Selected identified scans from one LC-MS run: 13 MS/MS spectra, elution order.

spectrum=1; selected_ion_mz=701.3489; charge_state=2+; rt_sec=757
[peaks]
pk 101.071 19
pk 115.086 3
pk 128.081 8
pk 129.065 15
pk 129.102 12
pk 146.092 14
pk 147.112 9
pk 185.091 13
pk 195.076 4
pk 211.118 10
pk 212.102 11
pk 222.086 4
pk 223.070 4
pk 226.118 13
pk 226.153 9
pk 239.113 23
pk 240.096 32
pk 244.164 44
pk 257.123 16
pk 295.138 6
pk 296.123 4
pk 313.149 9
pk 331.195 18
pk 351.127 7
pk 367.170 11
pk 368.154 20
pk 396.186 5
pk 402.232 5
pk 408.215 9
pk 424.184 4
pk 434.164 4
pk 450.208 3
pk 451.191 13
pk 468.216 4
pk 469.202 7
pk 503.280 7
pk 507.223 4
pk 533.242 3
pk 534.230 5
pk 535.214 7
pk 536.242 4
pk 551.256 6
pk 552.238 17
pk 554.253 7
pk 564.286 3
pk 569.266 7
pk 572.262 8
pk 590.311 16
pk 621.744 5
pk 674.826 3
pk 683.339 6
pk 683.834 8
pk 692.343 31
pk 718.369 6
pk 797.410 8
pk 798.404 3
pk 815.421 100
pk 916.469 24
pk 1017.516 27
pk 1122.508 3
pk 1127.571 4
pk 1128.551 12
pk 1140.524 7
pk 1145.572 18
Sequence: QQQTTPQSTASPK (confidence 99%)
Share of listed intensity explained: 74%; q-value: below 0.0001
Peak annotations: 101.07 -> a1 | 129.10 -> y1-H2O | 147.11 -> y1 | 185.09 -> int(SP) | 226.12 -> int(PQ) | 226.15 -> y2-H2O | 239.11 -> b2-H2O | 240.10 -> b2-NH3 | 244.16 -> y2 | 257.12 -> b2 | 295.14 -> int(PQS-H2O) | 313.15 -> int(PQS) | 331.20 -> y3 | 367.17 -> b3-H2O | 368.15 -> b3-NH3 | 402.23 -> y4 | 408.22 -> y8^2 | 468.22 -> b4-H2O | 469.20 -> b4-NH3 | 503.28 -> y5 | 564.29 -> y11-H2O^2 | 569.27 -> b5-H2O | 572.26 -> int(PQSTAS) | 590.31 -> y6 | 692.34 -> p-H2O^2 | 718.37 -> y7 | 797.41 -> y8-H2O | 815.42 -> y8 | 916.47 -> y9 | 1017.52 -> y10 | 1127.57 -> y11-H2O | 1128.55 -> y11-NH3 | 1140.52 -> b11-H2O | 1145.57 -> y11

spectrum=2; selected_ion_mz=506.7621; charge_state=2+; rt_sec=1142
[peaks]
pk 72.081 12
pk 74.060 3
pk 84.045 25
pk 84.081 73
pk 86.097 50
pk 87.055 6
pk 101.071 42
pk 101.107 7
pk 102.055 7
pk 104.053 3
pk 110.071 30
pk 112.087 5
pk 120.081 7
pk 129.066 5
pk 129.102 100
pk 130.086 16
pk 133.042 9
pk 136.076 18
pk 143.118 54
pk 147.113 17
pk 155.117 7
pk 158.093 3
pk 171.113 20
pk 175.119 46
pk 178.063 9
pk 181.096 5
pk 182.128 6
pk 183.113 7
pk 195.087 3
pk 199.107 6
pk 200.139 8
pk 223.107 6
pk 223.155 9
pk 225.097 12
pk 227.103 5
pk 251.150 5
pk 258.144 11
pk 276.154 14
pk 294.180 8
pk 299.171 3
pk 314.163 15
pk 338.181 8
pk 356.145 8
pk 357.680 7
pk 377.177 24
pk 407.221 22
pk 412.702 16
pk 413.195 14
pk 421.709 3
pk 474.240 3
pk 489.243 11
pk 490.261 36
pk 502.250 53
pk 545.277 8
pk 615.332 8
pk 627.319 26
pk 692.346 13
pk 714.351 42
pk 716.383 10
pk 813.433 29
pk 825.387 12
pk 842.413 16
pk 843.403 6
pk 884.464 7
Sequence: GLQSHISDR (confidence 99%)
Share of listed intensity explained: 46%; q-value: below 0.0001
Peak annotations: 84.05 -> imm(Q-NH3) | 86.10 -> imm(L/I) | 101.07 -> imm(Q) | 110.07 -> imm(H) | 112.09 -> imm(R-NH3) | 143.12 -> a2 | 158.09 -> y1-NH3 | 171.11 -> b2 | 175.12 -> y1 | 299.17 -> b3 | 314.16 -> y5^2 | 338.18 -> int(SHI) | 357.68 -> y6^2 | 377.18 -> y3 | 412.70 -> y7-H2O^2 | 413.20 -> y7-NH3^2 | 421.71 -> y7^2 | 490.26 -> y4 | 627.32 -> y5 | 714.35 -> y6 | 825.39 -> y7-NH3 | 842.41 -> y7
Probable second peptide in the scan: KAPTIPEEK/2 at m/z 506.79, with 147.11 -> y1 | 200.14 -> b2 | 276.15 -> y2 | 502.25 -> y4 | 615.33 -> y5 | 716.38 -> y6 | 813.43 -> y7

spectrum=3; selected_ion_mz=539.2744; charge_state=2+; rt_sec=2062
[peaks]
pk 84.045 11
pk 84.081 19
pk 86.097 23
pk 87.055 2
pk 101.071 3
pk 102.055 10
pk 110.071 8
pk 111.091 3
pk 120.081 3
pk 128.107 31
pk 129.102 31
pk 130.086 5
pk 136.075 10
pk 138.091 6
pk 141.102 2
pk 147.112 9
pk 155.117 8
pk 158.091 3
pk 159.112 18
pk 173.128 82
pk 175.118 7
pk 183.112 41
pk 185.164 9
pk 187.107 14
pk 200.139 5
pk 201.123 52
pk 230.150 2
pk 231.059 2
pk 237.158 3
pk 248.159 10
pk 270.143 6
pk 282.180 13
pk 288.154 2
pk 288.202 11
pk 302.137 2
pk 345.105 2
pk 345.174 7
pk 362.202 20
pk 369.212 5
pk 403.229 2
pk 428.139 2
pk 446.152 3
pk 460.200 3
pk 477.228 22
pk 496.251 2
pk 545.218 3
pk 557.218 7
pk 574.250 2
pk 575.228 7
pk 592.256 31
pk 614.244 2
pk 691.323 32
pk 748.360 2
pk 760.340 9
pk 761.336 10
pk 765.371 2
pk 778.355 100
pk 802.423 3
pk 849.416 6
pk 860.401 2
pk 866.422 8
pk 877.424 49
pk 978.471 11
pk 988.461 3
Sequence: VTVSVDDNTK (confidence 99%)
Share of listed intensity explained: 76%; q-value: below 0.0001
Peak annotations: 84.08 -> imm(K-NH3) | 87.06 -> imm(N) | 129.10 -> y1-H2O | 130.09 -> y1-NH3 | 147.11 -> y1 | 159.11 -> int(VS-CO) | 173.13 -> a2 | 183.11 -> b2-H2O | 187.11 -> int(VS) | 201.12 -> b2 | 230.15 -> y2-H2O | 231.06 -> int(DD) | 248.16 -> y2 | 270.14 -> int(TVS-H2O) | 282.18 -> b3-H2O | 288.15 -> int(TVS) | 345.11 -> int(DDN) | 345.17 -> y3-NH3 | 362.20 -> y3 | 369.21 -> b4-H2O | 446.15 -> int(DDNT) | 460.20 -> y4-NH3 | 477.23 -> y4 | 574.25 -> y5-H2O | 575.23 -> y5-NH3 | 592.26 -> y5 | 691.32 -> y6 | 760.34 -> y7-H2O | 761.34 -> y7-NH3 | 778.36 -> y7 | 860.40 -> y8-NH3 | 877.42 -> y8 | 978.47 -> y9

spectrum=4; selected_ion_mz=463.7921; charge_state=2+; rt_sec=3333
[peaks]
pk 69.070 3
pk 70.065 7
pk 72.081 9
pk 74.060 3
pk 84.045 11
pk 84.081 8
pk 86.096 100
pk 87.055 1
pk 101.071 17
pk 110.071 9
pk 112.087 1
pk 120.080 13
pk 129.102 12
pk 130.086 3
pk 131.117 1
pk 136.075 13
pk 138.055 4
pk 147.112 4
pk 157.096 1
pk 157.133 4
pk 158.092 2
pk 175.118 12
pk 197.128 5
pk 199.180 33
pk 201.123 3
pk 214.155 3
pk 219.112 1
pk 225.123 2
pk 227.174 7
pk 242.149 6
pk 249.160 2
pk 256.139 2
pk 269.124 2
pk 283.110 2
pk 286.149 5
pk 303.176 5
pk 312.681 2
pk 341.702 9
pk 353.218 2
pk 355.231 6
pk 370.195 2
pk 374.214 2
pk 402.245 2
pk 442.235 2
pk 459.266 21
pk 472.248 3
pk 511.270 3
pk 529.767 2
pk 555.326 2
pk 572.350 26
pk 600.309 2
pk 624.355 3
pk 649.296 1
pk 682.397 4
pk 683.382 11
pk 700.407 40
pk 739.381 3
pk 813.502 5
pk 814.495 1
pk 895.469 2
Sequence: IIQLGVQR (confidence 99%)
Share of listed intensity explained: 71%; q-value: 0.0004
Peak annotations: 72.08 -> imm(V) | 84.05 -> imm(Q-NH3) | 86.10 -> imm(L/I) | 101.07 -> imm(Q) | 112.09 -> imm(R-NH3) | 129.10 -> int(GV-CO) | 157.10 -> int(GV) | 158.09 -> y1-NH3 | 175.12 -> y1 | 199.18 -> a2 | 214.16 -> int(IQ-CO) | 227.17 -> b2 | 242.15 -> int(IQ) | 286.15 -> y2-NH3 | 303.18 -> y2 | 355.23 -> b3 | 402.25 -> y3 | 442.24 -> y4-NH3 | 459.27 -> y4 | 555.33 -> y5-NH3 | 572.35 -> y5 | 683.38 -> y6-NH3 | 700.41 -> y6

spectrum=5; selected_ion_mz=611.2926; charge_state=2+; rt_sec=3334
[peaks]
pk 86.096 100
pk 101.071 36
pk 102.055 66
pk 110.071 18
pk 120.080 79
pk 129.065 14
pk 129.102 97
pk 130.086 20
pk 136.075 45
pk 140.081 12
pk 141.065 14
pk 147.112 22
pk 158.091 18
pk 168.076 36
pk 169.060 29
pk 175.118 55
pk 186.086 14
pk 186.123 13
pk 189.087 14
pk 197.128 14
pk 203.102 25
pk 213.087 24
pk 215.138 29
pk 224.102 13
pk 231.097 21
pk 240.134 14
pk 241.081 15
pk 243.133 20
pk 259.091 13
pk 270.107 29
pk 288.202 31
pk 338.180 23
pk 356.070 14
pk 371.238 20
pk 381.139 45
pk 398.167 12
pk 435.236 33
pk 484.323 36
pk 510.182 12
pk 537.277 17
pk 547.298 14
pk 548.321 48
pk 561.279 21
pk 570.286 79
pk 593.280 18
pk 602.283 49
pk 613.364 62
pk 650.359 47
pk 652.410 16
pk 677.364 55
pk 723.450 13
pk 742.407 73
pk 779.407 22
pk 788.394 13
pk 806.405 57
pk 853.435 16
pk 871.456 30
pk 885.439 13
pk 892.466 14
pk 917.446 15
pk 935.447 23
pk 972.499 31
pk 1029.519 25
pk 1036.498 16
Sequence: QGTEEELM(ox)LR (confidence 99%)
Share of listed intensity explained: 51%; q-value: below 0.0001
Peak annotations: 86.10 -> imm(L/I) | 101.07 -> a1 | 102.06 -> imm(E) | 158.09 -> a2 | 168.08 -> b2-H2O | 169.06 -> b2-NH3 | 175.12 -> y1 | 186.09 -> b2 | 270.11 -> b3-NH3 | 288.20 -> y2 | 371.24 -> y3-CH4SO | 398.17 -> b4-H2O | 435.24 -> y3 | 484.32 -> y4-CH4SO | 548.32 -> y4 | 602.28 -> p-H2O^2 | 613.36 -> y5-CH4SO | 677.36 -> y5 | 742.41 -> y6-CH4SO | 788.39 -> y6-H2O | 806.41 -> y6 | 917.45 -> y7-H2O | 935.45 -> y7 | 972.50 -> y8-CH4SO | 1029.52 -> y9-CH4SO | 1036.50 -> y8

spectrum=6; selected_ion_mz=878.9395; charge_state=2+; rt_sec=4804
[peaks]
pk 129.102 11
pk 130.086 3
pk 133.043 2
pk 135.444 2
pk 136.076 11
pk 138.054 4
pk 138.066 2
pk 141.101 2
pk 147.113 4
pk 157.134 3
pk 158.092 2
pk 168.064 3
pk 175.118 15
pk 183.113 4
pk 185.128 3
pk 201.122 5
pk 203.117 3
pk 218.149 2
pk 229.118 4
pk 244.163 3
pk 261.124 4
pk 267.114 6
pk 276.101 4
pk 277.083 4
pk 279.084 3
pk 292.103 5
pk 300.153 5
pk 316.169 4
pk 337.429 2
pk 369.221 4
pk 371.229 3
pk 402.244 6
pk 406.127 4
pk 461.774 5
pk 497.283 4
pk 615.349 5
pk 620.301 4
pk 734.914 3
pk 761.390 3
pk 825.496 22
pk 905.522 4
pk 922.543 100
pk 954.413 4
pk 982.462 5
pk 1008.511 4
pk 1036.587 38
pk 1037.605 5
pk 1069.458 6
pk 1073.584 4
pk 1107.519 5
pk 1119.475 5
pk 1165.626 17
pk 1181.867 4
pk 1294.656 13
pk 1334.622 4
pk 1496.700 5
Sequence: ALMM(ox)EENPPLNVVQR (confidence 98%)
Share of listed intensity explained: 61%; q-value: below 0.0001
Peak annotations: 157.13 -> a2 | 158.09 -> y1-NH3 | 175.12 -> y1 | 185.13 -> b2 | 277.08 -> int(M(ox)E) | 279.08 -> int(MM(ox)) | 316.17 -> b3 | 402.24 -> y3 | 406.13 -> int(M(ox)EE) | 461.77 -> y8^2 | 615.35 -> y5 | 825.50 -> y7 | 905.52 -> y8-NH3 | 922.54 -> y8 | 1036.59 -> y9 | 1165.63 -> y10 | 1294.66 -> y11

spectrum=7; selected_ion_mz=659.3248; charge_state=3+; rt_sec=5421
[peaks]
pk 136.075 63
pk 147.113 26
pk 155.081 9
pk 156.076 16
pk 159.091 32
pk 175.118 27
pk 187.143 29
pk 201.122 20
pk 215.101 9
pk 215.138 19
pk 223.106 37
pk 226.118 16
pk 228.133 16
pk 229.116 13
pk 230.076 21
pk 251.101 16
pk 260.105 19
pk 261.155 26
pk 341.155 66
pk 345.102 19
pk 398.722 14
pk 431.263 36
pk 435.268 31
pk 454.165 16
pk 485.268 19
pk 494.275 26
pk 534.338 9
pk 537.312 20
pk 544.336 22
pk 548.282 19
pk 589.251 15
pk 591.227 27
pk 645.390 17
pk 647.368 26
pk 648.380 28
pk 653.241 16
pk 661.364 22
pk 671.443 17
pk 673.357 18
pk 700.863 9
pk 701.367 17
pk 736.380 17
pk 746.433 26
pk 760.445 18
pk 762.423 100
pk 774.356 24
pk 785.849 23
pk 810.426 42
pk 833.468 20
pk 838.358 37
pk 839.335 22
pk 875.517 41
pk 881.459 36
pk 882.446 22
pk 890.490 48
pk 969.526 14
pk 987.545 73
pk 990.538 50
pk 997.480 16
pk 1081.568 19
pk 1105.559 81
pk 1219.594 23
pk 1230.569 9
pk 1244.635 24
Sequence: VDMQGETIDPGSTTLGINK (confidence 99%)
Share of listed intensity explained: 20%; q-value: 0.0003
Peak annotations: 147.11 -> y1 | 215.10 -> b2 | 261.16 -> y2 | 431.26 -> y4 | 485.27 -> y10-H2O^2 | 494.28 -> y10^2 | 645.39 -> y6 | 746.43 -> y7 | 833.47 -> y8 | 890.49 -> y9 | 969.53 -> y10-H2O | 987.55 -> y10

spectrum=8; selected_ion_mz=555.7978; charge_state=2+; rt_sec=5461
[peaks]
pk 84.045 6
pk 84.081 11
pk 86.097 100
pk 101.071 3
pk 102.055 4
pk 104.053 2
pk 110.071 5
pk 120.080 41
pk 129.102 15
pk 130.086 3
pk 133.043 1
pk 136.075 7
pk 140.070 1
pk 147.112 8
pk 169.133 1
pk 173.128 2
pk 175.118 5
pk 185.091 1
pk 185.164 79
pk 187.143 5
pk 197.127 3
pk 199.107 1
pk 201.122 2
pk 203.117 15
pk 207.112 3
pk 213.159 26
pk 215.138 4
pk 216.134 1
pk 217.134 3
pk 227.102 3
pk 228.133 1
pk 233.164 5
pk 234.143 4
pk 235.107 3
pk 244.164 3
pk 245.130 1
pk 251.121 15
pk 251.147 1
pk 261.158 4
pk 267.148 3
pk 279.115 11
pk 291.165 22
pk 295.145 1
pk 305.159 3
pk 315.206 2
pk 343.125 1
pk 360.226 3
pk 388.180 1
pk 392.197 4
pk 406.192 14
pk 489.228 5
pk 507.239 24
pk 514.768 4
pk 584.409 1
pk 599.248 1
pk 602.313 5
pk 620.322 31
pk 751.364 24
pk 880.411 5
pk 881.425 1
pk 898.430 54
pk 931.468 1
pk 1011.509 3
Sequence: VIFMLTDGSK (confidence 99%)
Share of listed intensity explained: 85%; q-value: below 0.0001
Peak annotations: 84.08 -> imm(K-NH3) | 86.10 -> imm(L/I) | 104.05 -> imm(M) | 120.08 -> imm(F) | 129.10 -> y1-H2O | 130.09 -> y1-NH3 | 147.11 -> y1 | 185.16 -> a2 | 187.14 -> int(LT-CO) | 197.13 -> int(LT-H2O) | 213.16 -> b2 | 215.14 -> int(LT) | 216.13 -> y2-H2O | 217.13 -> int(ML-CO) | 233.16 -> int(IF-CO) | 234.14 -> y2 | 245.13 -> int(ML) | 251.12 -> int(FM-CO) | 261.16 -> int(IF) | 279.12 -> int(FM) | 291.17 -> y3 | 360.23 -> b3 | 388.18 -> y4-H2O | 392.20 -> int(IFM) | 406.19 -> y4 | 489.23 -> y5-H2O | 507.24 -> y5 | 602.31 -> y6-H2O | 620.32 -> y6 | 751.36 -> y7 | 898.43 -> y8 | 1011.51 -> y9

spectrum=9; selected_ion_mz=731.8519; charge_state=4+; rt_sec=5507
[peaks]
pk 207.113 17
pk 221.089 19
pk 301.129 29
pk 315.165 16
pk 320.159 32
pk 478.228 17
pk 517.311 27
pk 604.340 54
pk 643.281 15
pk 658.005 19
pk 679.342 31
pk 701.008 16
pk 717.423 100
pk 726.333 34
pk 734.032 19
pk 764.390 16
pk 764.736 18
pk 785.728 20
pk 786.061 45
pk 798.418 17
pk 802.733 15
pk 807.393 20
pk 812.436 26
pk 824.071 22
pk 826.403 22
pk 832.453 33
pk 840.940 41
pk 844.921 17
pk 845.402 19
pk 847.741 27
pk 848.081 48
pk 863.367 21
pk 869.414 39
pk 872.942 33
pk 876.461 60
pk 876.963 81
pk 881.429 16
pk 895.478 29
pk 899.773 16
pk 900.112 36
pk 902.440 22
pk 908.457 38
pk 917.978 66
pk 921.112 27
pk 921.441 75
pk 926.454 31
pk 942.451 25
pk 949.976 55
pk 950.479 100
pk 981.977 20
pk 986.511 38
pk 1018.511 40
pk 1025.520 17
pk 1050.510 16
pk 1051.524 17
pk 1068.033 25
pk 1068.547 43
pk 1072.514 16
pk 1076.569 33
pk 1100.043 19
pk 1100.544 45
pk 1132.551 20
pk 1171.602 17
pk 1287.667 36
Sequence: VGYADGVYHM(ox)AGPM(ox)RPNPFDISSAALR (confidence 99%)
Share of listed intensity explained: 42%; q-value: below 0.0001
Peak annotations: 320.16 -> b3 | 517.31 -> y5 | 604.34 -> y6 | 717.42 -> y7 | 832.45 -> y8 | 840.94 -> y16-CH4SO^2 | 845.40 -> y23^3 | 872.94 -> y16^2 | 876.46 -> y17-CH4SO^2 | 876.96 -> y17-CH4SO^2+i | 908.46 -> y17^2 | 942.45 -> y26^3 | 949.98 -> y18-CH4SO^2 | 950.48 -> y18-CH4SO^2+i | 981.98 -> y18^2 | 1018.51 -> y19-CH4SO^2 | 1050.51 -> y19^2 | 1076.57 -> y10 | 1287.67 -> y12

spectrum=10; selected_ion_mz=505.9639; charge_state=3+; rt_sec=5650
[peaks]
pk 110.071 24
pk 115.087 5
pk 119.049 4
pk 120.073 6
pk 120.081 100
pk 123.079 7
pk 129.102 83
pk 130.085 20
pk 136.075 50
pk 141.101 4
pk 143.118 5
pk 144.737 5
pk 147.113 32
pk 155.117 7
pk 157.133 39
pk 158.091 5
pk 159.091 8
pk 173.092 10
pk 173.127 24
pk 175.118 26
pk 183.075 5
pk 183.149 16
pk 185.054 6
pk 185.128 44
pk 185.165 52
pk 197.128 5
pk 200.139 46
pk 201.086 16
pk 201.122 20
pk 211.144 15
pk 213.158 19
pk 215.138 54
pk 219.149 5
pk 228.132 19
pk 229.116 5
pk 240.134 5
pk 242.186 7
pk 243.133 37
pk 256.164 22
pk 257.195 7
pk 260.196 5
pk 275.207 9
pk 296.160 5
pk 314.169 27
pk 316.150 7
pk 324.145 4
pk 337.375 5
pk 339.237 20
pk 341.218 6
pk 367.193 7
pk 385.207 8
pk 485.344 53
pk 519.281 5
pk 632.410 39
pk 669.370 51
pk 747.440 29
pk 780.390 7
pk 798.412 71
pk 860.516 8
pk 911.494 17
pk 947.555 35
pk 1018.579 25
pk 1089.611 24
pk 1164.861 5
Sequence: IEALAASIDFPLKK (confidence 99%)
Share of listed intensity explained: 48%; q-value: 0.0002
Peak annotations: 120.08 -> imm(F) | 129.10 -> y1-H2O | 130.09 -> y1-NH3 | 147.11 -> y1 | 215.14 -> a2 | 243.13 -> b2 | 256.16 -> int(ALA) | 257.20 -> y2-H2O | 275.21 -> y2 | 296.16 -> b3-H2O | 314.17 -> b3 | 316.15 -> int(SID) | 339.24 -> int(PLK) | 385.21 -> int(EALA) | 485.34 -> y4 | 632.41 -> y5 | 747.44 -> y6 | 860.52 -> y7 | 947.56 -> y8 | 1018.58 -> y9 | 1089.61 -> y10

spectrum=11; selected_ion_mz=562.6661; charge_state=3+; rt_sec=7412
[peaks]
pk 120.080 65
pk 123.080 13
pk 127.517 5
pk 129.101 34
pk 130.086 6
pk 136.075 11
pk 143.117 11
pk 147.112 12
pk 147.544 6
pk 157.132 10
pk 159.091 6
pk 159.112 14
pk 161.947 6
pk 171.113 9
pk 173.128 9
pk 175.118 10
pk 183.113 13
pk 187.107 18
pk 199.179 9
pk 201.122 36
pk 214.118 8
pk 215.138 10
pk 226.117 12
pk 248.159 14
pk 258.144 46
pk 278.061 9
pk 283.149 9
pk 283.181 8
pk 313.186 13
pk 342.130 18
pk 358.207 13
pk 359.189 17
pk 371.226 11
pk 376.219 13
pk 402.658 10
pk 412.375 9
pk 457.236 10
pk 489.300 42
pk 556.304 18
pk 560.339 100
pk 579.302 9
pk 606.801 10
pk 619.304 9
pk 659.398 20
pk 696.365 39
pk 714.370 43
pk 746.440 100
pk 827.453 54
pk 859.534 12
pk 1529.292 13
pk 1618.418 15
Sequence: DKVNVASLISVALQTK (confidence 99%)
Share of listed intensity explained: 73%; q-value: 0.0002
Peak annotations: 129.10 -> y1-H2O | 130.09 -> y1-NH3 | 143.12 -> int(VA-CO) | 147.11 -> y1 | 159.11 -> int(SV-CO) | 171.11 -> int(VA) | 173.13 -> int(SL-CO) | 183.11 -> int(SL-H2O) | 187.11 -> int(SV) | 201.12 -> int(SL) | 214.12 -> int(VN) | 226.12 -> b2-H2O | 248.16 -> y2 | 258.14 -> int(VAS) | 313.19 -> int(VNV) | 358.21 -> y3-H2O | 359.19 -> y3-NH3 | 371.23 -> int(VASL) | 376.22 -> y3 | 457.24 -> b4 | 489.30 -> y4 | 556.30 -> b5 | 560.34 -> y5 | 659.40 -> y6 | 696.37 -> b7-H2O | 714.37 -> b7 | 746.44 -> y7 | 827.45 -> b8 | 859.53 -> y8

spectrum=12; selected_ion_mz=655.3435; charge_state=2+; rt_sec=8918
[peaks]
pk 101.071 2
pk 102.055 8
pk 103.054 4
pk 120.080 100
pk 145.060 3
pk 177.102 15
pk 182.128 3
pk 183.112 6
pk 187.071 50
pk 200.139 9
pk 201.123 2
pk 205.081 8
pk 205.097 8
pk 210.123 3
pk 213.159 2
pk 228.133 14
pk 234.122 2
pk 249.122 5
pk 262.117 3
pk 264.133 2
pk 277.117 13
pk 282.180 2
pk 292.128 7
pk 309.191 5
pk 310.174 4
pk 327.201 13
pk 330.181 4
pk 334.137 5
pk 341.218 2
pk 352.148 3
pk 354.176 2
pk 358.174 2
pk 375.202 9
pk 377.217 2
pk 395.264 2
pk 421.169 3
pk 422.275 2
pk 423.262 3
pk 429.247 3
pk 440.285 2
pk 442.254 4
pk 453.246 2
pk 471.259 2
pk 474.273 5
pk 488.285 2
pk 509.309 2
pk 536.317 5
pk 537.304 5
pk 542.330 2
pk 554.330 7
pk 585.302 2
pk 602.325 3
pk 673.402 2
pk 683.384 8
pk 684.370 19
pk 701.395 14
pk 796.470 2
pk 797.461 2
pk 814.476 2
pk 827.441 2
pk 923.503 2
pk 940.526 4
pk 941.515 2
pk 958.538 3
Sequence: QVVLNFLSGFEG (confidence 99%)
Share of listed intensity explained: 89%; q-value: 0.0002
Peak annotations: 101.07 -> a1 | 102.06 -> imm(E) | 120.08 -> imm(F) | 145.06 -> int(SG) | 177.10 -> int(GF-CO) | 183.11 -> int(LS-H2O) | 187.07 -> y2-H2O | 200.14 -> a2 | 201.12 -> int(LS) | 205.08 -> y2 | 205.10 -> int(GF) | 210.12 -> b2-H2O | 213.16 -> int(VL) | 228.13 -> b2 | 234.12 -> int(NF-CO) | 249.12 -> int(FE-CO) | 262.12 -> int(NF) | 277.12 -> int(FE) | 292.13 -> int(SGF) | 309.19 -> b3-H2O | 310.17 -> b3-NH3 | 327.20 -> b3 | 334.14 -> y3-H2O | 352.15 -> y3 | 375.20 -> int(LNF) | 421.17 -> int(SGFE) | 422.28 -> b4-H2O | 423.26 -> b4-NH3 | 440.29 -> b4 | 474.27 -> int(VLNF) | 488.29 -> int(LNFL) | 536.32 -> b5-H2O | 537.30 -> b5-NH3 | 554.33 -> b5 | 673.40 -> a6 | 683.38 -> b6-H2O | 684.37 -> b6-NH3 | 701.40 -> b6 | 796.47 -> b7-H2O | 797.46 -> b7-NH3 | 814.48 -> b7 | 940.53 -> b9-H2O | 941.52 -> b9-NH3 | 958.54 -> b9

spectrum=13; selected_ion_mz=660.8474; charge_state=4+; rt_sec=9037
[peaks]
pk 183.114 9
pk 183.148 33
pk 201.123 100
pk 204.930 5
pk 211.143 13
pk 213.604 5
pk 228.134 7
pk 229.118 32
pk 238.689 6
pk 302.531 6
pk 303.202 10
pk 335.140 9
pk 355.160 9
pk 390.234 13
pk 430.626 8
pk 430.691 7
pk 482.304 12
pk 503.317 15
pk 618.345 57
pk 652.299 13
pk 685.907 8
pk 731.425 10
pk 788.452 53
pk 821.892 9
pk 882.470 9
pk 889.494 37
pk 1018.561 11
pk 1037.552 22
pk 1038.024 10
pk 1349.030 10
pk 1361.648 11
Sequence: DLQPIVSAIEHNTWFTGLDLSGVK (confidence 90%)
Share of listed intensity explained: 68%; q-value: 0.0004
Peak annotations: 183.15 -> int(PI-CO) | 201.12 -> a2 | 211.14 -> int(PI) | 229.12 -> b2 | 303.20 -> y3 | 390.23 -> y4 | 503.32 -> y5 | 618.35 -> y6 | 731.43 -> y7 | 788.45 -> y8 | 889.49 -> y9 | 1018.56 -> y10-H2O

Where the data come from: The sample analysed here came from Mytilus edulis. The sample: material: digestive gland mitochondria; extract: phosphoprotein enrichment; treatment: normoxic control. Proteolytic enzyme: trypsin. MS instrument: Q Exactive.